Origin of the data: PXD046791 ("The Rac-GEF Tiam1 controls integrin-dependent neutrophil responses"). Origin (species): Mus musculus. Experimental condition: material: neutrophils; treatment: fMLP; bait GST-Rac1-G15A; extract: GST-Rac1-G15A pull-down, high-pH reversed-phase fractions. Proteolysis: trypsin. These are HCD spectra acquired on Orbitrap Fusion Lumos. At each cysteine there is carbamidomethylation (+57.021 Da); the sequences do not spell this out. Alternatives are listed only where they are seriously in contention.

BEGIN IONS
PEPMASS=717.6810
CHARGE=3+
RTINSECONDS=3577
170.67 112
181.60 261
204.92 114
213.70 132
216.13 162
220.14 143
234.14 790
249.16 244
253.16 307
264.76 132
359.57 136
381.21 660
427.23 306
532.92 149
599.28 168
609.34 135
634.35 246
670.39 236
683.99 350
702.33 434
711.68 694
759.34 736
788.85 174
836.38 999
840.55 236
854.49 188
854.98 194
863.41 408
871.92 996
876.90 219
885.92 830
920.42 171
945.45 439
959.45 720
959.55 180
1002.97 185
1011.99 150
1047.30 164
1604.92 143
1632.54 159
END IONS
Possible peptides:
1) (ac)-LRDGDRFWWENPGVFSK: 0.65
Measured neutral mass: 2150.021 Da
Ions assigned: 836.38 b13^2+; 885.92 b14^2+; 234.14 y2; 759.34 b11^2+; 959.45 b15^2+; 711.68 precursor-H2O^3+; 381.21 y3; 702.33 b10^2+; 427.23 b3; 634.35 y6; 876.90 b14-H2O^2+; 1002.97 b16^2+; 920.42 y15^2+; 599.28 b5; 216.13 y2-H2O